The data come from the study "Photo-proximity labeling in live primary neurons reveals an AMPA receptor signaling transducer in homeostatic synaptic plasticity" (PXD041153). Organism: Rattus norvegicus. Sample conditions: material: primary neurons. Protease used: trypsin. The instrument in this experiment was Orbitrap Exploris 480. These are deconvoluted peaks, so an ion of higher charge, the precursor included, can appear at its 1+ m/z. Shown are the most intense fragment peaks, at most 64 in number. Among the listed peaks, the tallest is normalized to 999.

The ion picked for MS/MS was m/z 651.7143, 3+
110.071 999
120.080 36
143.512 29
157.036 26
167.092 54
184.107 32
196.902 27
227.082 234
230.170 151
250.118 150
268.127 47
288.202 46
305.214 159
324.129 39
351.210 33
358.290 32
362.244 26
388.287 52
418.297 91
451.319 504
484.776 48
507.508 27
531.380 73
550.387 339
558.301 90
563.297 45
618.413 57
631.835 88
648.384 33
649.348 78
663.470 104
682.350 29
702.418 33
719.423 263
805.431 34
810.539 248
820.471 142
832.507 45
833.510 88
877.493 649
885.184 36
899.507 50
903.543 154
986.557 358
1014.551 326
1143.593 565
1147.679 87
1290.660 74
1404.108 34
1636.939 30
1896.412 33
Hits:
- [+304.2071]-LISSDGHEFIVK[+304.2071] (0.99)
Monoisotopic mass: 1952.1228 Da; Error: -0.9 ppm; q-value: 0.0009; Measured neutral mass: 1952.121 Da
Peak identities: 110.071 = imm. H, 120.080 = imm. F, 305.214 = tag ion, 324.129 = int. GHE, 418.297 = b(1), 451.319 = y(1), 531.380 = b(2), 550.387 = y(2), 563.297 = b(8)-H2O++, 618.413 = b(3), 663.470 = y(3), 810.539 = y(4), 820.471 = b(5), 877.493 = b(6), 986.557 = a(7), 1014.551 = b(7), 1143.593 = b(8), 1290.660 = b(9)